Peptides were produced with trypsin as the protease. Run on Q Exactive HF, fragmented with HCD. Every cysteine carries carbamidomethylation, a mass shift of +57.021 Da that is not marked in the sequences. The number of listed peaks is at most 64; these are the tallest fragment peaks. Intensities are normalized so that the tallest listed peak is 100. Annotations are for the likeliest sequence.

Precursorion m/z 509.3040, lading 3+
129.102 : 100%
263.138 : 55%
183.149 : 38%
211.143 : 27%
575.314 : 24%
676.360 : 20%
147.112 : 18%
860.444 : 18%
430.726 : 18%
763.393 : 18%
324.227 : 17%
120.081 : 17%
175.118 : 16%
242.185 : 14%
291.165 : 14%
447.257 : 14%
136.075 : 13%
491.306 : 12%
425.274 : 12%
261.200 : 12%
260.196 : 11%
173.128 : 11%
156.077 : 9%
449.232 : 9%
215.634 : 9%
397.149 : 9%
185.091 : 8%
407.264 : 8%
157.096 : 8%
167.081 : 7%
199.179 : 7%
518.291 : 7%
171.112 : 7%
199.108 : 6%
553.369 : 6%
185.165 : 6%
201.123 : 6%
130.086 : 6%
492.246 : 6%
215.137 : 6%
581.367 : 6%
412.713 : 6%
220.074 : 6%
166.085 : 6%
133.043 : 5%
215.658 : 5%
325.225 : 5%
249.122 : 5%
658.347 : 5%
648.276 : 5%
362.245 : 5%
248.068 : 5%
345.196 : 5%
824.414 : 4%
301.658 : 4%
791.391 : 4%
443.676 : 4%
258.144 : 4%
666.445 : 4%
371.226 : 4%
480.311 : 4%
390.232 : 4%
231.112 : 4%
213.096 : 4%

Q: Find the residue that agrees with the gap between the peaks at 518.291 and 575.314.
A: A difference of 57.023 is observed; it matches glycine (G), residue mass 57.021.

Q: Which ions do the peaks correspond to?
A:
| m/z | ion |
|---|---|
| 129.102 | y1-18 |
| 130.086 | y1-17 |
| 147.112 | y1 |
| 242.185 | b2 |
| 291.165 | y3 |
| 324.227 | PIL internal |
| 390.232 | y4 |
| 425.274 | PILT internal |
| 430.726 | y10^2 |
| 447.257 | y5 |
| 518.291 | y6 |
| 575.314 | y7 |
| 658.347 | y8-18 |
| 676.360 | y8 |
| 763.393 | y9 |
| 860.444 | y10 |

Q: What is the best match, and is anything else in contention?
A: LKPILTPSTGAGVGSK
P(correct): 99%